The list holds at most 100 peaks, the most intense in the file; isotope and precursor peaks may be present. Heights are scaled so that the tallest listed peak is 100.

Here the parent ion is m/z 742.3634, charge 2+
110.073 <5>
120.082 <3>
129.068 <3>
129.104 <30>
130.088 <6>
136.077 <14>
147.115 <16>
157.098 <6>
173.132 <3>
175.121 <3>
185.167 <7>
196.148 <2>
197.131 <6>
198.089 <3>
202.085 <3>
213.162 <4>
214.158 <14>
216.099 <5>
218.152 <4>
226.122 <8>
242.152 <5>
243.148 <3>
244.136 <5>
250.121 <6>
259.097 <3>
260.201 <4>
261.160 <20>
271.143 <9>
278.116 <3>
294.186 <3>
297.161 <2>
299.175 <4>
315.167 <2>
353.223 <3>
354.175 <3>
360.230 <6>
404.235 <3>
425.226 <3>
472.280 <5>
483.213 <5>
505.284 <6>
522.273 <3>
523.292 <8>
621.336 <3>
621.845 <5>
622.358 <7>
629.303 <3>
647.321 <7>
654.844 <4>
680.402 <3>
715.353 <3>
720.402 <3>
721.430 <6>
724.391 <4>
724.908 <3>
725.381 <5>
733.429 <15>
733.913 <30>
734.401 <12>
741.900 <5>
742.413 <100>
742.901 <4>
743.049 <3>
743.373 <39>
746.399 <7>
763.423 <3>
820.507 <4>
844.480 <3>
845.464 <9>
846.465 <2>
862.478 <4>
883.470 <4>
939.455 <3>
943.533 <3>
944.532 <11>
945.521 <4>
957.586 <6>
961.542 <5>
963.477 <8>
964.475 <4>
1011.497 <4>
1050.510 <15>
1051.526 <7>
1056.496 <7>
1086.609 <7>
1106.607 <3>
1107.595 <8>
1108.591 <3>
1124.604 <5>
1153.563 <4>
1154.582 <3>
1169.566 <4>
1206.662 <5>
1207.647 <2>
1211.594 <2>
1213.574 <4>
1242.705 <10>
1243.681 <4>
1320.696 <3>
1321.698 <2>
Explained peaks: {"147.115": "y1 +K", "218.152": "y2 +A", "404.235": "y3 +W", "505.284": "y4 +T", "963.477": "y8", "1050.510": "y9 +S", "1213.574": "y10 +Y", "157.098": "b2 +GV", "271.143": "b3 +N", "130.088": "y1-NH3", "129.104": "a2", "243.148": "a3", "136.077": "immonium Y", "964.475": "y8 M+1"}
Candidates:
#1 GVNYSGC[Carbamidomethyl]QITWAK [confident]
Elemental formula: C65H98N18O20S
Intensity explained: 18%
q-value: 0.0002
From protein: Signal transducer and activator of transcription 3 (STAT3, P40763)
Residues: 536-548
Species: Homo sapiens
Specificity: one end was not made by the enzyme
Order not fixed by the main ion series: G1-V2, G6-I9

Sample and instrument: The material is from Homo sapiens. Experimental condition: strain: HK-2; material: cells. Proteins were subjected to digestion with trypsin. Instrument = Q Exactive; fragmentation = HCD.